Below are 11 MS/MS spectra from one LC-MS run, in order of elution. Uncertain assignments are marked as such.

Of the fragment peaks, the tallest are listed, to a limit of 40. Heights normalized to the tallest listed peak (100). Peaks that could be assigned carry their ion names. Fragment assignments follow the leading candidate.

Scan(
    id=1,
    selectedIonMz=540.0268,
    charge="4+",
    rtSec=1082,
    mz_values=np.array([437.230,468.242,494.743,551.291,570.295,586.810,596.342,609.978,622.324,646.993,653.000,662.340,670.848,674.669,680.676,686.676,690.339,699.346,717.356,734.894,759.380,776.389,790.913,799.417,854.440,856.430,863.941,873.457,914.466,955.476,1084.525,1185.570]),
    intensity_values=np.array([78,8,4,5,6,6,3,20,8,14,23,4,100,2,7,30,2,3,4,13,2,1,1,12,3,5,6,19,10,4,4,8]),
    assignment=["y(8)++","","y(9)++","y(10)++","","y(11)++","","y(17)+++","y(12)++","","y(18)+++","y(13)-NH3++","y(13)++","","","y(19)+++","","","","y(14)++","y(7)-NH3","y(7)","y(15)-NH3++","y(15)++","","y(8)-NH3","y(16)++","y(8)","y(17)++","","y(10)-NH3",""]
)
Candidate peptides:
- VTETEEKPAALDPSSEAARR [0.99]
Mods: none
Backbone bonds with an ion: 13 of 19
Precursor neutral mass: 2156.078 Da
Termini: one end was not made by the enzyme

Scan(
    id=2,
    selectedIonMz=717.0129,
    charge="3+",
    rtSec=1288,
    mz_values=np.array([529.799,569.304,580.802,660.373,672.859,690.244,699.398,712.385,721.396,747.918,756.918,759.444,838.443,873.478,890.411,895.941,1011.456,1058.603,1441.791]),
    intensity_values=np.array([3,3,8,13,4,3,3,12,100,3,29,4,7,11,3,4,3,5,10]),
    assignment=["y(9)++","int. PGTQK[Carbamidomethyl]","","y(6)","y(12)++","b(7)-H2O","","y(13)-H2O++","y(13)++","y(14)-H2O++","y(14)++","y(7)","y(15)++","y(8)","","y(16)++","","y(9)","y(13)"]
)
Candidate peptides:
- GGDEDYAPGTQK[Carbamidomethyl]NVSGEVIR [0.40]
Precursor neutral mass: 2148.017 Da

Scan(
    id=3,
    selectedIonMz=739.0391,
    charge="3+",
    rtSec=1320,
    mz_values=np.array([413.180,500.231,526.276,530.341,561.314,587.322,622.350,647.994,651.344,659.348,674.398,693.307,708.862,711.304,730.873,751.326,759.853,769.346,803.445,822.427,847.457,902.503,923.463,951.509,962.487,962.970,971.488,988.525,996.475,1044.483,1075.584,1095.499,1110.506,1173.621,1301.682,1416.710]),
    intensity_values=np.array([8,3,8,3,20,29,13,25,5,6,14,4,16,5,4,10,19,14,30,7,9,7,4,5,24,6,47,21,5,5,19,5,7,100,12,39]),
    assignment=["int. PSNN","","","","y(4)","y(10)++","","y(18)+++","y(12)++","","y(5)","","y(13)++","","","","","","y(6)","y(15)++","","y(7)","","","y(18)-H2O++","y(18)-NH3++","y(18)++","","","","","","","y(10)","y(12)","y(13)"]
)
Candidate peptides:
- SSVPSNNIDGAPSSVELSK[Carbamidomethyl]NR [0.35]
Precursor neutral mass: 2214.095 Da

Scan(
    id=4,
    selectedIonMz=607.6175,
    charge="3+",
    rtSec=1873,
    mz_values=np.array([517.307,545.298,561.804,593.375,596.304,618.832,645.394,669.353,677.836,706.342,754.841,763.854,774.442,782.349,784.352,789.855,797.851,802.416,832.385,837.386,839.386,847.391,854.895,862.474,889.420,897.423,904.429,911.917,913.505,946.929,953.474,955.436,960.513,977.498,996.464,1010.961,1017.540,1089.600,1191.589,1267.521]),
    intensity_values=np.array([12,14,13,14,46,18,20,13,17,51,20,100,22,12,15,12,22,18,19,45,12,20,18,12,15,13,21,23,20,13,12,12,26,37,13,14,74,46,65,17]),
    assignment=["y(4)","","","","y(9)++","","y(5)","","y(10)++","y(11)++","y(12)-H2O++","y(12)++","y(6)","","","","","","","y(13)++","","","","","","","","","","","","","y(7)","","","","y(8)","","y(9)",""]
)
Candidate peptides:
- FFDGYC[Propionamide]GWEKEQLK [0.90]
Mods: propionamide on C6
Backbone bonds with an ion: 10 of 13
Protein: (thale cress) hypothetical protein (At3g29240, A0A384KBC8)
Species: Arabidopsis thaliana
Precursor neutral mass: 1819.831 Da

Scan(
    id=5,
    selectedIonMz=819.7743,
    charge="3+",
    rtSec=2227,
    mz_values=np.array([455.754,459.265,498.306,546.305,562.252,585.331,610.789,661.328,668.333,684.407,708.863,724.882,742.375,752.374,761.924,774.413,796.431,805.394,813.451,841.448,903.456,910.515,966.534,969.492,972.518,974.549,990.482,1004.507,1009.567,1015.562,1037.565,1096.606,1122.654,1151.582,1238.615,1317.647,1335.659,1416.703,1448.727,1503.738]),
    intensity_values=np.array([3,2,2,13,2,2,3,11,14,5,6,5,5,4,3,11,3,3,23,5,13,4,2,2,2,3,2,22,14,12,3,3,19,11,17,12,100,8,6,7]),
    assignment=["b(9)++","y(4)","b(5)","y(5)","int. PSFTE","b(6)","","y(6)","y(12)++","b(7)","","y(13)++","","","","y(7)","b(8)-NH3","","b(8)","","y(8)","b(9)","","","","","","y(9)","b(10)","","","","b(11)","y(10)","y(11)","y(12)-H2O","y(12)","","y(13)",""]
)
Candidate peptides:
- GK[Carbamidomethyl]AALSVEPVLPSFTEIDSGNLR [0.45]
- [Carbamidomethyl]-GKAALSVEPVLPSFTEIDSGNLR [0.25]
Precursor neutral mass: 2456.301 Da

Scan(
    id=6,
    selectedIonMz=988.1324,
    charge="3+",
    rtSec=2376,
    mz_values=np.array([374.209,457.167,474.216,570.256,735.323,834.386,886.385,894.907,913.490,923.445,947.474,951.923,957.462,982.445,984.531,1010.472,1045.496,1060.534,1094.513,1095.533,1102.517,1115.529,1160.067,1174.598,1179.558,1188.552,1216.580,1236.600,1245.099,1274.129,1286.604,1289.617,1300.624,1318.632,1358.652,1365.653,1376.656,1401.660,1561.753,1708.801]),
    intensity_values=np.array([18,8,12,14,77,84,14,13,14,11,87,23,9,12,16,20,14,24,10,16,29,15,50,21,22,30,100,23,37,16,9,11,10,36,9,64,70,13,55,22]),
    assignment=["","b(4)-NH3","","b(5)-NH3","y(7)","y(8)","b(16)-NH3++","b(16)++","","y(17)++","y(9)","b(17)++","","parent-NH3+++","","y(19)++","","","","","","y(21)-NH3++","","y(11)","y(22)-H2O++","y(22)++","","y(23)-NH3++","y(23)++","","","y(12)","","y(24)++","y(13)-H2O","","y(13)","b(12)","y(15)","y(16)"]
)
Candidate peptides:
- NPDFLEQVSSHFGQSDNIIVGC[Carbamidomethyl]QSGGR[Methyl] [0.80]
Precursor neutral mass: 2961.375 Da

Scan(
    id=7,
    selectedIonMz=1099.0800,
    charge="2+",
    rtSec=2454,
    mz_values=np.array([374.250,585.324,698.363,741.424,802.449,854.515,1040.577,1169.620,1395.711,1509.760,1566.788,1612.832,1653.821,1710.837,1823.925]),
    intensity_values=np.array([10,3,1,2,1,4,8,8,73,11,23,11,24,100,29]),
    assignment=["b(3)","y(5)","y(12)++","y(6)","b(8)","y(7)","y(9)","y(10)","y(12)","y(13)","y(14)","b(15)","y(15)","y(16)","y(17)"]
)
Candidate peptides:
- FILIGSGNPEEGELRPQLLD [0.99]
Mods: none
Backbone bonds with an ion: 11 of 19
Precursor neutral mass: 2196.145 Da
Termini: one end was not made by the enzyme

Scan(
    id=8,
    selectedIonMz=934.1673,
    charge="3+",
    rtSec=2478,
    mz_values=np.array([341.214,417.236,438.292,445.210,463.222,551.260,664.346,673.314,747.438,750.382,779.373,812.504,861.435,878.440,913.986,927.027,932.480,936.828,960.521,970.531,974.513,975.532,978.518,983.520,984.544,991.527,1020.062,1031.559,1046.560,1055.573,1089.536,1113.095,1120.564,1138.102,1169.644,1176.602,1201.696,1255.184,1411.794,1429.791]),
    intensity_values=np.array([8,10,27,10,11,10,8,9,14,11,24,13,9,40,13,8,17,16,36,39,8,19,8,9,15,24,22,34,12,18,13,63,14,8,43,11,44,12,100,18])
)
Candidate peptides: no reliable match
Precursor neutral mass: 2799.480 Da

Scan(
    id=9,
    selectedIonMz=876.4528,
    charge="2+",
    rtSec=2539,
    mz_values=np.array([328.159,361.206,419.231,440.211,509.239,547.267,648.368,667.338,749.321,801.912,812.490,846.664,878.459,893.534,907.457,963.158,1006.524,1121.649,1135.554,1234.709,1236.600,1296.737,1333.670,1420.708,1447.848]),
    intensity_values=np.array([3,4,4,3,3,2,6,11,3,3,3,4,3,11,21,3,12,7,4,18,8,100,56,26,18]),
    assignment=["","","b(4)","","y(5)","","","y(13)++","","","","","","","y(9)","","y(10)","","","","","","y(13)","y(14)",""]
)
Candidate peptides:
- FALSPTEVGS[Formyl]LISMGSK [0.35]
Precursor neutral mass: 1750.891 Da

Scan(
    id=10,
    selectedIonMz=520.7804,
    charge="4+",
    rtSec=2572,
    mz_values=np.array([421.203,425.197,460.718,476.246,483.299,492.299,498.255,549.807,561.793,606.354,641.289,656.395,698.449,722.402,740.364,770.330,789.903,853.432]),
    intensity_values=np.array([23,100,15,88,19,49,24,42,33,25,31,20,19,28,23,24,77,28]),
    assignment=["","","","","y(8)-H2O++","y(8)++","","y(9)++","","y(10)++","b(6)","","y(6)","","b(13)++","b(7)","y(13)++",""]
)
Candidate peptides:
- AFGIIDEVIDERPLELVK and an aluminium ion in place of three protons (+23.958 Da), position not fixed by the fragments [0.40]
Precursor neutral mass: 2079.092 Da

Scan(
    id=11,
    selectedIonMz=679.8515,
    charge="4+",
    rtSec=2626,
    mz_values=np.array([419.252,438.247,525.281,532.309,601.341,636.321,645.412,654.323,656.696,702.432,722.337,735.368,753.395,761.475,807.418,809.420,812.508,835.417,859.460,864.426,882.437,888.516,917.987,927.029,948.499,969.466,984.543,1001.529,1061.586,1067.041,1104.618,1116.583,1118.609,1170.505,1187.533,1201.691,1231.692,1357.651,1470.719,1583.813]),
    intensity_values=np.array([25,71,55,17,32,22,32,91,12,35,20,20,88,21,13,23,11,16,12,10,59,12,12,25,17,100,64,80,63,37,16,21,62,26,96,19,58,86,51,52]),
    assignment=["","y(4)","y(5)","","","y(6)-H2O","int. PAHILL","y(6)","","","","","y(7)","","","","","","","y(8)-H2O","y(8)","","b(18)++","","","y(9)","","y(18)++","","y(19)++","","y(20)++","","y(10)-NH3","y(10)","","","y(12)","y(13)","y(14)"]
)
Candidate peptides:
- AGGIGEVMPAHILLGIW[Dioxidation]SEVESPGHK [0.90]
Mods: dioxidation on W17
Backbone bonds with an ion: 13 of 25
Precursor neutral mass: 2715.377 Da

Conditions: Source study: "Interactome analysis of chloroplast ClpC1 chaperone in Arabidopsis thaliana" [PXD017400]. This sample is of Arabidopsis thaliana origin. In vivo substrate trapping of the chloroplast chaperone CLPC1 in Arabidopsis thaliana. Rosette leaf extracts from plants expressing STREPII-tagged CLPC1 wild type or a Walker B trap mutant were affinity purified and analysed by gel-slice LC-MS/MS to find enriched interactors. Sample conditions: material: rosette leaf, StrepTactin affinity eluate. Protein digestion was performed with trypsin. The mass spectrometer used for acquisition was Q Exactive.